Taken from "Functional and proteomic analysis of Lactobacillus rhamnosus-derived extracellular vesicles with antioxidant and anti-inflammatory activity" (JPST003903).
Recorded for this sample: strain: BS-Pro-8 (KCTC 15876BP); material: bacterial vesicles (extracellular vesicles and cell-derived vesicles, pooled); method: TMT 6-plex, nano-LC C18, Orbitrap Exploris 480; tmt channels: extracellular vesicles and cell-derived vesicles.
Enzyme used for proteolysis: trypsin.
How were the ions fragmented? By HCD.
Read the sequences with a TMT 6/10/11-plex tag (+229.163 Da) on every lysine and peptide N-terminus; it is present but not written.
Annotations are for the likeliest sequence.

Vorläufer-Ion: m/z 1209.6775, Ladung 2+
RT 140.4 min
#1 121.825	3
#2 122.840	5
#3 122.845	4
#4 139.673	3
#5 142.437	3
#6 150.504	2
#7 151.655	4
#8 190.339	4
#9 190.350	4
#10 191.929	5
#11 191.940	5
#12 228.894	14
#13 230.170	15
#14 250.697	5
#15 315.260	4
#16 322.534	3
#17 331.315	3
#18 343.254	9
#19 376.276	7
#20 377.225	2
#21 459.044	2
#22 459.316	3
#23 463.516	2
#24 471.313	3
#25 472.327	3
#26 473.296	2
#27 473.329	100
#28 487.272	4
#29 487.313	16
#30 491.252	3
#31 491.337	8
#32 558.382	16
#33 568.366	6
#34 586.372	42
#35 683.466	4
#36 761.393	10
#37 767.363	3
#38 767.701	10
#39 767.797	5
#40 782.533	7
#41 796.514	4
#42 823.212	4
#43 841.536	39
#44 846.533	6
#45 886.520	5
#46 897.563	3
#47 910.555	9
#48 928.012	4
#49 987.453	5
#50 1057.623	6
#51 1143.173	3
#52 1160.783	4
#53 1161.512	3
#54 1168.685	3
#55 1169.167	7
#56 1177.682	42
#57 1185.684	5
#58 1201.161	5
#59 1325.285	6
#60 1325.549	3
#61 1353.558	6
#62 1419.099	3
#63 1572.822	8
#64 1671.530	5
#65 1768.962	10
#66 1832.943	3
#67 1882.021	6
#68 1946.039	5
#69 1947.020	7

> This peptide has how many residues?
Length: 18 residues.

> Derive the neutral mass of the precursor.
The expression (m/z − 1.00728) × 2 evaluates to 2417.340 Da.

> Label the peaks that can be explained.
230.170 intact tag; 315.260 a1; 343.254 b1; 376.276 y1; 459.316 a3; 473.329 y2; 487.313 b3; 558.382 a4; 568.366 b4-H2O; 586.372 b4; 782.533 y5-CH4SO; 796.514 b6; 846.533 y5; 897.563 y6-CH4SO; 910.555 b7; 1057.623 b8; 1177.682 parent-CH4SO²⁺; 1185.684 b9; 1201.161 parent-NH3²⁺; 1572.822 b13; 1832.943 b15; 1882.021 b16-CH4SO; 1946.039 b16

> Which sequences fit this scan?
1. IGSVPLNFQNSADM[Oxidation]IIPK (confidence 0.99)